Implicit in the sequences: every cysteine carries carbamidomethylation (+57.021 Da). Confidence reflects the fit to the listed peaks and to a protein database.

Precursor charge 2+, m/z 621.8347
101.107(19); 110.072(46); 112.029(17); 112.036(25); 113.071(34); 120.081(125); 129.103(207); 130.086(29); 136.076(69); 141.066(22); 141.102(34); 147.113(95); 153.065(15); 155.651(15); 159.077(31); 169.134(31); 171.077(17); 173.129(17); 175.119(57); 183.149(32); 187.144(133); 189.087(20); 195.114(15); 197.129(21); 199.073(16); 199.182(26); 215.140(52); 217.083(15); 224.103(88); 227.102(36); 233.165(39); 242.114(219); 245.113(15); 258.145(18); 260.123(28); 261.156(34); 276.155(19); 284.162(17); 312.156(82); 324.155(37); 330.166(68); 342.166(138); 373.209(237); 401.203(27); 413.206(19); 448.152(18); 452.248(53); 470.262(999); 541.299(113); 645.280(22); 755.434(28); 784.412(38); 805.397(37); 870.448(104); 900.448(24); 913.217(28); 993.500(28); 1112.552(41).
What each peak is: 147.11 [y1 +K] | 276.16 [y2 +E] | 470.26 [y4 +PP] | 541.30 [y5 +A] | 755.43 [y7 +TL] | 159.08 [b2 +AS] | 260.12 [b3 +T] | 373.21 [b4 +L] | 870.45 [b9] | 129.10 [y1-H2O] | 130.09 [y1-NH3] | 258.15 [y2-H2O] | 452.25 [y4-H2O] | 141.07 [b2-H2O] | 242.11 [b3-H2O] | 171.08 [internal-ST-H2O] | 187.14 [internal-TL-CO] | 189.09 [internal-ST] | 195.11 [internal-PP] | 197.13 [internal-TL-H2O] | 199.07 [internal-DT-H2O] | 215.14 [internal-TL] | 217.08 [internal-DT] | 227.10 [internal-PE] | 312.16 [internal-TLD-H2O] | 324.16 [internal-PPE] | 330.17 [internal-TLD] | 401.20 [internal-DTLA] | 101.11 [K immonium]
Possible identities: {"ASTLDTLAPPEK": "99%"}
PTMs: none
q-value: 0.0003
Observed mass: 1241.655 Da

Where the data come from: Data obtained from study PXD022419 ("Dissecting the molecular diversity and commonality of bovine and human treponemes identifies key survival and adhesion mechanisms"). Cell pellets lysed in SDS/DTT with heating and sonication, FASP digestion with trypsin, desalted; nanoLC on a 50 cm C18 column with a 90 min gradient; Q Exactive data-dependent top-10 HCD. Sample conditions: organism: Treponema pedis; material: cell pellet. Peptides were produced with trypsin as the protease. Acquisition instrument: Q Exactive.